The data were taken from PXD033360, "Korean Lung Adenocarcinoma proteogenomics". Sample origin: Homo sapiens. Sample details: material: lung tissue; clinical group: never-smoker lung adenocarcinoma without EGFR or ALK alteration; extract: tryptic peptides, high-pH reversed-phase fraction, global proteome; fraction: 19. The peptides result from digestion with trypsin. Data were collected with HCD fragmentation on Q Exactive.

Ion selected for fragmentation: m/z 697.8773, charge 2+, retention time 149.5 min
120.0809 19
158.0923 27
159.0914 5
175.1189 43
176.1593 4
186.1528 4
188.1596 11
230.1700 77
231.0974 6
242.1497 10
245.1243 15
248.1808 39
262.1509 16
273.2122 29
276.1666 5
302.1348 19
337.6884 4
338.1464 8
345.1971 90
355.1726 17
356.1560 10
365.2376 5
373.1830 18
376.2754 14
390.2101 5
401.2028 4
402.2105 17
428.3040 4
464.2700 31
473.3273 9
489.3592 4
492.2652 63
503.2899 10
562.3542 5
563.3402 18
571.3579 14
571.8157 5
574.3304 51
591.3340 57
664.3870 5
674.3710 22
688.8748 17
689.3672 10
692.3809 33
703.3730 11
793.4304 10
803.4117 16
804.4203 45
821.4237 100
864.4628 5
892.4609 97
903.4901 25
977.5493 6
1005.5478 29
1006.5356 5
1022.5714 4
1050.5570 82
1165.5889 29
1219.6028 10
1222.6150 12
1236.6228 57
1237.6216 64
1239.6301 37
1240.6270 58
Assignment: [TMT6plex]-DFVTEALQSR
ID confidence: very strong, 99%
PTMs: a TMT 6/10/11-plex tag on the N-terminus
Monoisotopic mass: 1393.7404 Da
Precursor mass error: -0.3 ppm
Explained intensity: 69%
Backbone bonds with an ion: 9 of 9
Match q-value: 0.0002
From protein: Phosphomevalonate kinase (PMVK, Q15126)
Species: Homo sapiens
Precursor neutral mass: 1393.740 Da
Peak identities: 120.0809: immonium F | 158.0923: y1-NH3 | 175.1189: y1 | 230.1700: intact tag | 231.0974: TE internal | 242.1497: LQ internal | 245.1243: y2-NH3 | 262.1509: y2 | 302.1348: TEA internal | 345.1971: b1 | 373.1830: y3-NH3 | 390.2101: y3 | 401.2028: VTEA internal | 464.2700: a2 | 492.2652: b2 | 503.2899: y4 | 563.3402: a3 | 574.3304: y5 | 591.3340: b3 | 664.3870: a4 | 674.3710: b4-H2O | 688.8748: prec-H2O^2+ | 689.3672: prec-NH3^2+ | 692.3809: b4 | 703.3730: y6 | 793.4304: a5 | 803.4117: b5-H2O | 804.4203: y7 | 821.4237: b5 | 864.4628: a6 | 892.4609: b6 | 903.4901: y8 | 977.5493: a7 | 1005.5478: b7 | 1050.5570: y9